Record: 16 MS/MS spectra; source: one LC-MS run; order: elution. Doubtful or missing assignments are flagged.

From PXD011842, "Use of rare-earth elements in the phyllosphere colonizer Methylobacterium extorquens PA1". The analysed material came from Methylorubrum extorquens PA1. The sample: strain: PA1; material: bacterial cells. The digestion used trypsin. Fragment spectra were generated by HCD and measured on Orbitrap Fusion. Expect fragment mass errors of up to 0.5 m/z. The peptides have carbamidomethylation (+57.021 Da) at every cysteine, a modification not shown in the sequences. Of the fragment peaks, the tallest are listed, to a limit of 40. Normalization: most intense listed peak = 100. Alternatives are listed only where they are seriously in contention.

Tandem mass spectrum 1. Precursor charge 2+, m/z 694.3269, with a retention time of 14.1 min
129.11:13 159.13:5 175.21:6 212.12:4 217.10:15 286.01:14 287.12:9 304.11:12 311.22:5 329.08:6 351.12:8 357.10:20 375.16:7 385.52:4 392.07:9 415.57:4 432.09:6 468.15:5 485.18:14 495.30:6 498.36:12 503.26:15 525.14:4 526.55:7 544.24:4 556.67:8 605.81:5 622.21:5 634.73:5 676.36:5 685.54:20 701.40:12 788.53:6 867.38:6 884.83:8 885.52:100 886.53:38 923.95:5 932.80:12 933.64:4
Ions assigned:
175.21 → y1
217.10 → b2
286.01 → b3-H2O
304.11 → b3 or y2
351.12 → y6^2
357.10 → b4-H2O
375.16 → b4
432.09 → y3
485.18 → b5-H2O
498.36 → y9-H2O^2
503.26 → b5 or y4
685.54 → parent-H2O^2
701.40 → y6
788.53 → y7
885.52 → y8
886.53 → y8 iso1
Call: TDSAQPSPTAQER (secure)
Formula: C55H90N18O24; Precursor error: +1.2 ppm; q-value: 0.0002; Protein: Leucine--tRNA ligase (leuS, A0A2N9AUK5); Order not fixed by the main ion series: T1-D2, S3-A4, P8-A10, Q11-E12

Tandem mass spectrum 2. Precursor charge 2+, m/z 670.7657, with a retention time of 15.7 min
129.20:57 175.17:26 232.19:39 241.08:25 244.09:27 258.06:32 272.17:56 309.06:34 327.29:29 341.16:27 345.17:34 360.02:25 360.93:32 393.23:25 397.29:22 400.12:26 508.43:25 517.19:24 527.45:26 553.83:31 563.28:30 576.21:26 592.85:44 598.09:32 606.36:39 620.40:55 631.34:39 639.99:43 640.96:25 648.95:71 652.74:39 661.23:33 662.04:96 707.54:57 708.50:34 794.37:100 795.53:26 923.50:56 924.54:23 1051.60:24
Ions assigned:
175.17 → y1
232.19 → y2
272.17 → b2-H2O
327.29 → y3-H2O
345.17 → y3
400.12 → b3-H2O
606.36 → y10^2
620.40 → y5
662.04 → parent-H2O^2
707.54 → y6
708.50 → y6 iso1
794.37 → y7
795.53 → y7 iso1
923.50 → y8
924.54 → y8 iso1
1051.60 → y9
Call: ECQESSCDIGR (secure)
Formula: C49H81N17O23S2; Precursor error: +2.7 ppm; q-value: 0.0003; Order not fixed by the main ion series: C7-D8

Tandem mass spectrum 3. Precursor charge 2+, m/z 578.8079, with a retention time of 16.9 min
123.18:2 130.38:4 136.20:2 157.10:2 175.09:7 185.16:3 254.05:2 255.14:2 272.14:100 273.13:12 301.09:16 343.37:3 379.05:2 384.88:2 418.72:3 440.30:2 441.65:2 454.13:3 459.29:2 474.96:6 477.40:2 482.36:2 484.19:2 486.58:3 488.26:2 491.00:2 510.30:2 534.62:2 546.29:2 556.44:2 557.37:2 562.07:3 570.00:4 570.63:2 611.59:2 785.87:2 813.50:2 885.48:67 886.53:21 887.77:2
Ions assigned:
175.09 → y1
255.14 → y2-NH3
272.14 → y2
301.09 → b5^2
343.37 → y6^2
454.13 → b4-H2O
570.00 → parent-H2O^2
885.48 → b8
886.53 → b8 iso1
Call: LRDSQLGDPR (secure)
Formula: C47H81N17O17; Precursor error: +1.4 ppm; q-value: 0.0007; Order not fixed by the main ion series: L1-S4, L6-D8

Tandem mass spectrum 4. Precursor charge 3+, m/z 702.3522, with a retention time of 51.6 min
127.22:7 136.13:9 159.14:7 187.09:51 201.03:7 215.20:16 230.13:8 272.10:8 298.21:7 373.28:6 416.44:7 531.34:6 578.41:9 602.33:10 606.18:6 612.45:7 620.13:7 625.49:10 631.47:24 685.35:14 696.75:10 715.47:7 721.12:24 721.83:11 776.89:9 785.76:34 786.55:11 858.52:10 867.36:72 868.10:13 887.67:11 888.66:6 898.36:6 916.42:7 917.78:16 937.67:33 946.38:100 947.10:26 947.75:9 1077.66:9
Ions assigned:
136.13 → Imm-Y
187.09 → a2
215.20 → b2
272.10 → b3
578.41 → y14^3
696.75 → parent-H2O^3
721.12 → y12^2
776.89 → y13-NH3^2 or y13-H2O^2
785.76 → y13^2
858.52 → y7
867.36 → y14^2
887.67 → b16^2
917.78 → y15^2
946.38 → y16^2
Call: DVGTYETEHNTLFGPIRR (probable)
Formula: C92H141N27O30; Precursor error: +0.5 ppm; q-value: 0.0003; Order not fixed by the main ion series: D1-V2, T7-T11, L12-I16

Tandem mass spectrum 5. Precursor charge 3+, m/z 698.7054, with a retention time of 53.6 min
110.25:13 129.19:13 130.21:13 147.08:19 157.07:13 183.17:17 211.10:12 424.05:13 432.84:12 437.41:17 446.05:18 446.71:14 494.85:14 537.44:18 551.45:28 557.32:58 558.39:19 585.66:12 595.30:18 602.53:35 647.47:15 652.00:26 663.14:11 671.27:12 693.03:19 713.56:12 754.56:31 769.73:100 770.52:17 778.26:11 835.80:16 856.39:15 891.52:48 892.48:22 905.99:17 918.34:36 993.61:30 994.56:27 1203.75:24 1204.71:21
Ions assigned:
110.25 → Imm-H
129.19 → y1-H2O
130.21 → y1-NH3
147.08 → y1
446.71 → b9^2
494.85 → b10^2
551.45 → b11^2
557.32 → y5
558.39 → y5 iso1
595.30 → b12^2
602.53 → y11^2
671.27 → y12^2
693.03 → parent-H2O^3
754.56 → b8
769.73 → b15^2
835.80 → y16^2
891.52 → b9
892.48 → b9 iso1
918.34 → b18^2
993.61 → y9
1203.75 → y11
1204.71 → y11 iso1
Call: GRIPGSVSHPLSSFDPEALK (probable)
Formula: C93H148N26O29; Precursor error: +1.8 ppm; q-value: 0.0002; Order not fixed by the main ion series: G1-P4, G5-S8, S13-D15, P16-A18

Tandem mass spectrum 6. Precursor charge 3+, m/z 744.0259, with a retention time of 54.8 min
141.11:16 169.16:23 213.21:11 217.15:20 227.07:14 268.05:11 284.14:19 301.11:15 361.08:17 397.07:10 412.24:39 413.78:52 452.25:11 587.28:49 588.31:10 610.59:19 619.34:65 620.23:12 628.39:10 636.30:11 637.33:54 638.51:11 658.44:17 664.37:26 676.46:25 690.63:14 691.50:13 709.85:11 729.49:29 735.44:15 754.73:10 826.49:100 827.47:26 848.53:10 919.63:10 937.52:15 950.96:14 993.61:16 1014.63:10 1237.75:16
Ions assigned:
217.15 → b2
412.24 → b8^2
413.78 → y8^2
587.28 → y5
588.31 → y5 iso1
610.59 → y12-H2O^2
619.34 → y12^2
658.44 → y6
729.49 → y7
826.49 → y8
827.47 → y8 iso1
937.52 → y9-NH3
950.96 → y19^2
993.61 → b10
1237.75 → y12
Call: TDIPDPSPAVPADQPAAPEGER (probable)
Formula: C95H148N26O36; Precursor error: +0.4 ppm; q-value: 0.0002; Protein: Pseudouridine synthase (Mchl_4170, B7L142); Order not fixed by the main ion series: T1-D2, P4-P8, A9-V10, P11-Q14, P18-R22

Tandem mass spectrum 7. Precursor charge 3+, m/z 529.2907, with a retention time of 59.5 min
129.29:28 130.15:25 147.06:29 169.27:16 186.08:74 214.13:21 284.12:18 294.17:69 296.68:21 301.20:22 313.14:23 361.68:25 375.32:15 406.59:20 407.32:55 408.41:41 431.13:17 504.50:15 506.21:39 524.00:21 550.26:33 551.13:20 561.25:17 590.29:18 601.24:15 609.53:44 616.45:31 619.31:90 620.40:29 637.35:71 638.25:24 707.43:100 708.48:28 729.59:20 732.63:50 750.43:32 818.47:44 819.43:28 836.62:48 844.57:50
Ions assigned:
147.06 → y1
294.17 → y2
407.32 → y3
506.21 → y4
550.26 → b5
590.29 → b11^2
619.31 → b6-H2O
620.40 → y5
637.35 → b6
638.25 → b6 iso1
707.43 → y6
708.48 → y6 iso1
750.43 → b7
Call: LLHDASLESNVLFK (secure)
Formula: C72H116N18O22; Precursor error: -0.6 ppm; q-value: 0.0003; Order not fixed by the main ion series: L1-A5

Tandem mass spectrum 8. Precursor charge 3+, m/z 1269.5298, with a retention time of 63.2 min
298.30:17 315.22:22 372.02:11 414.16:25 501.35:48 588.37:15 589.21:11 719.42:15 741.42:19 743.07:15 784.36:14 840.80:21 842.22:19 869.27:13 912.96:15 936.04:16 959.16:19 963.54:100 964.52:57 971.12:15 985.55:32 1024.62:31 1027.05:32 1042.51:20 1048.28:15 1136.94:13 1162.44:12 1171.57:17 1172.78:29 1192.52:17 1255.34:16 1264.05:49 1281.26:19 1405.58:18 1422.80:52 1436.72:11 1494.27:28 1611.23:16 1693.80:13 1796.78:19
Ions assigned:
315.22 → b2
414.16 → b3
501.35 → y4
588.37 → y5
719.42 → b12^2
840.80 → b14^2
963.54 → y8
964.52 → y8 iso1
1192.52 → y11
1422.80 → b25^2
1611.23 → y28^2
Call: WKVGDEVIVHCNQDDGDDEECNGGDPMFSPTQR (probable)
Formula: C156H232N46O60S3; Precursor error: -0.1 ppm; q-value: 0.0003; Protein: Alcohol dehydrogenase (adhA, Q49134); Order not fixed by the main ion series: W1-K2, G4-D5, E6-N12, Q13-D14, D15-N22, G23-D25, P26-F28, P30-R33

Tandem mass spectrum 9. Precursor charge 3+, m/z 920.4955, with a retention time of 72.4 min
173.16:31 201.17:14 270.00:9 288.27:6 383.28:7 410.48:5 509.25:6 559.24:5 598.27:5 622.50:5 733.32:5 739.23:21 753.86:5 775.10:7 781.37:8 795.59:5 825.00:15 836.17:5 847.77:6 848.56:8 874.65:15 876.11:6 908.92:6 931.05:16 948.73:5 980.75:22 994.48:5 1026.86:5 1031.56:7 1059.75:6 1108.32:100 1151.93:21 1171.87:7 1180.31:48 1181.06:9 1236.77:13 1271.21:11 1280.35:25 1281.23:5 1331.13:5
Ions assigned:
173.16 → a2
201.17 → b2
270.00 → b3-H2O
288.27 → b3
383.28 → b4-H2O
739.23 → y21^3
825.00 → y15^2 or y24^3
874.65 → y16^2
931.05 → y17^2
980.75 → y18^2
994.48 → b11-H2O
1059.75 → y20^2
1108.32 → y21^2
1151.93 → y22^2
1180.31 → y23^2
1236.77 → y24^2
1271.21 → y25-H2O^2
1280.35 → y25^2
Call: TVSIGSPGTVLVSGGQQVRDTEFAVVR (probable)
Formula: C119H199N35O40; Precursor error: +1.2 ppm; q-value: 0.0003; Order not fixed by the main ion series: T1-V2, G8-T9, V12-R27

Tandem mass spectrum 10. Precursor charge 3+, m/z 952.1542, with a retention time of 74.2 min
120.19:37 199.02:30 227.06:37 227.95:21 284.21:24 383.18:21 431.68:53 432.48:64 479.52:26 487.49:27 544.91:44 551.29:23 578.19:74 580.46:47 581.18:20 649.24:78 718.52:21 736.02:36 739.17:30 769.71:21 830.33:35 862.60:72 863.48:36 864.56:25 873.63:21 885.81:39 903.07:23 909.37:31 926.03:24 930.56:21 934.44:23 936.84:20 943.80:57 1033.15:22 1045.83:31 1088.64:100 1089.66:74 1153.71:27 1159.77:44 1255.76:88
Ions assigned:
120.19 → Imm-F
284.21 → b3-H2O
383.18 → y3 or y7^2
544.91 → y10^2
580.46 → y11^2
718.52 → b13^2
739.17 → y14^2
862.60 → y8
863.48 → y8 iso1
885.81 → y24^3
1045.83 → b19^2
1088.64 → y10
1089.66 → y10 iso1
1159.77 → y11
Call: LSTGFIKEEFPEGFIAPEPEGPVAHR (probable)
Formula: C132H196N32O39; Precursor error: +2.5 ppm; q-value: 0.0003; Protein: propionyl-CoA carboxylase (pccA, Q84FZ0); Order not fixed by the main ion series: L1-S2, T3-E12, F14-I15, P17-E18, E20-R26

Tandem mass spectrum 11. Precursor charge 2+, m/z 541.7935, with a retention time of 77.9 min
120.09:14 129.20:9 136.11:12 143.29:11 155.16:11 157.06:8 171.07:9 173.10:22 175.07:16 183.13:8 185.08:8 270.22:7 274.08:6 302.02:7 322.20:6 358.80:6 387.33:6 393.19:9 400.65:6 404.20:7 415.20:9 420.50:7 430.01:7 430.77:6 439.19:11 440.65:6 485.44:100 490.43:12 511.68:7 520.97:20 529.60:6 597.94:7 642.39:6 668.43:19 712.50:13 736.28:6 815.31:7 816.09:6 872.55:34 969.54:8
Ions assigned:
120.09 → Imm-F
157.06 → y1-H2O
175.07 → y1
183.13 → a2
322.20 → y2
393.19 → y3
415.20 → b4
485.44 → y8^2
520.97 → y4
668.43 → y5
815.31 → y6
872.55 → y7
969.54 → y8
Call: LPGFFQAFR (secure)
Formula: C54H75N13O11; Precursor error: +1.4 ppm; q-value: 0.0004; Order not fixed by the main ion series: none

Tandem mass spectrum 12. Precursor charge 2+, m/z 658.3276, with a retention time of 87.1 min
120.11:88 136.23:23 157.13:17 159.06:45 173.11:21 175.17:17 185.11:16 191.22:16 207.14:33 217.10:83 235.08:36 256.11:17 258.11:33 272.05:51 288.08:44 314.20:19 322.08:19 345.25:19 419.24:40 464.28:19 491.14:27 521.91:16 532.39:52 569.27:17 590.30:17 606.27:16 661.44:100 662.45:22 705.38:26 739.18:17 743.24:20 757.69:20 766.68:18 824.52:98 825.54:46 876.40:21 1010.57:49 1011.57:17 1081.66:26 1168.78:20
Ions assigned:
136.23 → Imm-Y
157.13 → y1-H2O
159.06 → Imm-W
175.17 → y1
207.14 → a2
217.10 → b2-H2O
235.08 → b2
272.05 → y2
288.08 → b3-H2O
419.24 → y3
464.28 → a4
532.39 → y4
661.44 → y5
662.45 → y5 iso1
824.52 → y6
825.54 → y6 iso1
1010.57 → y7
1011.57 → y7 iso1
1081.66 → y8
1168.78 → y9
Call: FSAWYEIFPR (secure)
Formula: C66H86N14O15; Precursor error: +0.7 ppm; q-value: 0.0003; Protein: Alpha-1,4-glucan:maltose-1-phosphate maltosyltransferase (glgE, A0A1S1P9N9); Order not fixed by the main ion series: none

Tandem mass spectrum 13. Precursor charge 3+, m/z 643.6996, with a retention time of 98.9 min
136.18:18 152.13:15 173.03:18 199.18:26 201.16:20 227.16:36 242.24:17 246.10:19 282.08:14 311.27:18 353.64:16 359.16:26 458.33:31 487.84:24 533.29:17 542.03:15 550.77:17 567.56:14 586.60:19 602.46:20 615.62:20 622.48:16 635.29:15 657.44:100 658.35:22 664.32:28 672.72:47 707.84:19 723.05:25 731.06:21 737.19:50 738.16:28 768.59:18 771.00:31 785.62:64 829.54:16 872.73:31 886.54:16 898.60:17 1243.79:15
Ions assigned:
199.18 → a2
227.16 → b2
246.10 → y2
359.16 → y3
458.33 → y4
586.60 → y5
657.44 → y6
658.35 → y6 iso1
672.72 → b13^2
785.62 → y7
898.60 → y8
Call: ILSIFEGAAEIQAQVIAR (probable)
Formula: C87H145N23O26; Precursor error: +2.0 ppm; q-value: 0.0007; Order not fixed by the main ion series: S3-E10, A17-R18

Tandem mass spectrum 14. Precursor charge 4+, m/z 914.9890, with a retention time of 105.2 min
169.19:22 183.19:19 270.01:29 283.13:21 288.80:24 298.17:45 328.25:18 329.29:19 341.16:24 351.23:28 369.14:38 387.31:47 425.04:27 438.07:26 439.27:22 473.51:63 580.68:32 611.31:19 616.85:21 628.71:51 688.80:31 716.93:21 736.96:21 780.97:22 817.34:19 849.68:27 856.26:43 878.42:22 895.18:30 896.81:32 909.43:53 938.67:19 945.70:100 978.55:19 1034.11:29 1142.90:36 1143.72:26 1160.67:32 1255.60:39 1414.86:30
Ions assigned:
183.19 → b2-H2O
387.31 → b4
425.04 → y7^2
473.51 → y8^2
628.71 → y12^2
856.26 → y17^2
938.67 → b19^2
945.70 → y8
1255.60 → y12
Call: EASVPATTLHELIQAGADAAPALSSPGGVPLTFQALR (uncertain)

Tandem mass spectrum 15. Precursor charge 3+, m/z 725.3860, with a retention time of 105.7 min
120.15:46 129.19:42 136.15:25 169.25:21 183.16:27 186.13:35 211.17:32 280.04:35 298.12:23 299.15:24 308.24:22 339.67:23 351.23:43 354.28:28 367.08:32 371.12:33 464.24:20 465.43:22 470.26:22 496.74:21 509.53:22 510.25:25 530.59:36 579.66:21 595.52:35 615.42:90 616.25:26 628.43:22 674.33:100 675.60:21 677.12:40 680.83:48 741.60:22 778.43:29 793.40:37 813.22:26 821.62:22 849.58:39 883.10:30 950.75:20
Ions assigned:
120.15 → Imm-F
183.16 → b2-H2O
280.04 → b3-H2O
298.12 → b3
351.23 → y3
464.24 → y4
674.33 → y6
677.12 → b13^2
821.62 → y7
950.75 → y8
Call: EAPLPAESTLSQEFPLLGKF (probable)
Formula: C101H156N22O31; Precursor error: +2.5 ppm; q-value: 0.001; Protein: Response regulator (BK022_16090, A0A1S1P436); Order not fixed by the main ion series: E1-P3, L4-Q12, P15-L16, G18-F20

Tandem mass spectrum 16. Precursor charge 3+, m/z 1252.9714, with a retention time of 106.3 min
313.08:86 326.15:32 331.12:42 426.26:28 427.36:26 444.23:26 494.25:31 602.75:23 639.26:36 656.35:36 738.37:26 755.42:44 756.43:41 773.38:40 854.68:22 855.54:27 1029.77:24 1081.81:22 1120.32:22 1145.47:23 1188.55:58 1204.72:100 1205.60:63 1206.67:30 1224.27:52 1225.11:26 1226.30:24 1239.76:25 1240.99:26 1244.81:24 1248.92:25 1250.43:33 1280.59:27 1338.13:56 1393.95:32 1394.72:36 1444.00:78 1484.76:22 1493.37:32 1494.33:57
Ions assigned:
313.08 → b3-H2O
331.12 → b3
426.26 → b4-H2O
444.23 → b4
494.25 → y4
602.75 → y11^2
656.35 → b6-H2O or b12^2
755.42 → b7-H2O
773.38 → b7
1029.77 → y18^2
1188.55 → y21^2
1204.72 → y11
1205.60 → y11 iso1
1280.59 → y23^2
1393.95 → y25^2
Call: ESNLDDVVVINLASTERWPDLSVPVLNSAEAFEK (probable)
Formula: C166H262N42O57; Precursor error: +0.8 ppm; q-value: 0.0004; Protein: Inositol-3-phosphate synthase (BK022_13930, A0A1S1P4I2); Order not fixed by the main ion series: E1-N3, D5-V7, I10-N11, L12-A13, S14-E16, R17-V23, P24-E30, A31-K34